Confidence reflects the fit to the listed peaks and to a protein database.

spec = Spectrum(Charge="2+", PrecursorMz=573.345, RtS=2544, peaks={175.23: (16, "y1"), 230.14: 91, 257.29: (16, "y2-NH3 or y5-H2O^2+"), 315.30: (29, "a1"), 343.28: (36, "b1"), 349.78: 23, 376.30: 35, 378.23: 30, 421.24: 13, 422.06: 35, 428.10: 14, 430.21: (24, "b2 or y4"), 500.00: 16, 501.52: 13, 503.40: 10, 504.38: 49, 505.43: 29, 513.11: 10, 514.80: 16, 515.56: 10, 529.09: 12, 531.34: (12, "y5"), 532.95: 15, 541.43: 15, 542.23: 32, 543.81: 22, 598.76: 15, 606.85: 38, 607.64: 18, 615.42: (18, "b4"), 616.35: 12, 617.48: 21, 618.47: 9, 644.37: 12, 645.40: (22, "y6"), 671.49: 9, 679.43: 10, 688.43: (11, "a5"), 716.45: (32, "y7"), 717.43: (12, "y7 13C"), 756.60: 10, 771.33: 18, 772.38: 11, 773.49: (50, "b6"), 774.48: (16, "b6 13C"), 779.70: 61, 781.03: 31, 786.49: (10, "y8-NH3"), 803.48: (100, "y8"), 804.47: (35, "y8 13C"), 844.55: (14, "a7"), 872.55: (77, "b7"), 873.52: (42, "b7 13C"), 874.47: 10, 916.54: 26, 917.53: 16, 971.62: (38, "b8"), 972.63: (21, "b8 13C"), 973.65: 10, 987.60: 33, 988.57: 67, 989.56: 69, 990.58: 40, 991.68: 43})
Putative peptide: (+229.16)-ISANTGVVR - 0.99
PTMs: a TMT 6/10/11-plex tag on the N-terminus
Cleavages seen: 7 of 8
Protein match: Uncharacterized protein (PECAL_3P15060, A0A8J2WWR2)
Residues: 204-212
Precursor neutral mass: 1144.675 Da
Order not shown by the fragments: T5-G6

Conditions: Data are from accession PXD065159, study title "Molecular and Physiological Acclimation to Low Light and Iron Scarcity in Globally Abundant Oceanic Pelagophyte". The sample material stems from Pelagomonas calceolata. Recorded for this sample: strain: CCMP1756; material: cells; medium: Aquil synthetic seawater; mixed conditions: iron replete, deplete and resupply at high and low light, day and night, plus pooled reference; fraction: 10. The peptides come from proteins digested with trypsin. The spectra come from LTQ Orbitrap Velos, and fragmentation was by CID. The fragment scans are low resolution (about ±0.5 m/z).